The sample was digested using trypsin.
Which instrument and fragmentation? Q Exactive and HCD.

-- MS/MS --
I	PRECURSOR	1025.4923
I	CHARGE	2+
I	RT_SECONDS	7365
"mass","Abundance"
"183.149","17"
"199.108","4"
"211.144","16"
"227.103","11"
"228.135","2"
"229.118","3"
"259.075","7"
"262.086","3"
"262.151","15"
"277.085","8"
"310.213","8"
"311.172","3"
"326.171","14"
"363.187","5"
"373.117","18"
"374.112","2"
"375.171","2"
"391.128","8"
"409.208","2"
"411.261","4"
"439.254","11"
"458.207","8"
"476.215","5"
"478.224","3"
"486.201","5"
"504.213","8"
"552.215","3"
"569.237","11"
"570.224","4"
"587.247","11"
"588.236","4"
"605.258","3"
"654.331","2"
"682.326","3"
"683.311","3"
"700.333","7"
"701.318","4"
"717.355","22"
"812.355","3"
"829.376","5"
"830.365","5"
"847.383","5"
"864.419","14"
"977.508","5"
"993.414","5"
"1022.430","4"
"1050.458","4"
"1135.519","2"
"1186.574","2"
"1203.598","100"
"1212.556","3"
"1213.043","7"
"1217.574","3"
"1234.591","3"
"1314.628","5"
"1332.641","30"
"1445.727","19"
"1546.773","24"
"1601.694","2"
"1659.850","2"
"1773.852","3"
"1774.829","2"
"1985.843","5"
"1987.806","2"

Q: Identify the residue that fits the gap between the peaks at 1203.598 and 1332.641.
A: The gap comes to 129.043. The residue that fits is glutamate (E), residue mass 129.043.

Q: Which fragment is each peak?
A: 1203.598 -> y11; 1332.641 -> y12; 1546.773 -> y14; 717.355 -> y7; 1445.727 -> y13; 373.117 -> b3-H2O; 262.151 -> y2; 864.419 -> y8; 587.247 -> b5-H2O; 227.103 -> internal EP; 391.128 -> b3; 277.085 -> b2; 504.213 -> b4; 700.333 -> b6-H2O; 259.075 -> b2-H2O; 486.201 -> b4-H2O; 847.383 -> b7; 977.508 -> y9; 830.365 -> b7-NH3; 829.376 -> b7-H2O; 1314.628 -> y12-H2O; 476.215 -> a4; 588.236 -> b5-NH3; 199.108 -> internal EP-CO; 701.318 -> b6-NH3; 605.258 -> b5; 478.224 -> y4; 262.086 -> internal M[Oxidation]N; 1186.574 -> b10; 228.135 -> internal NL; 375.171 -> internal M[Oxidation]NL; 1659.850 -> y15

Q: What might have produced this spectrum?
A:
1) EM[Oxidation]NLTLEPEIFPAATDSR (confidence 99%)

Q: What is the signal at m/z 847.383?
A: Peak m/z 847.383 -> b7: the first 7 residues (EMNLTLE), charge 1+.

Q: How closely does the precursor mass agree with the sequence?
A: Expected m/z 1025.4935; deviation -1.2 ppm.

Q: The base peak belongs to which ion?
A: The ion y11 gives the peak at m/z 1203.598; it corresponds to the last 11 residues (PEIFPAATDSR), charge 1+.

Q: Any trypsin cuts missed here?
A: No missed sites.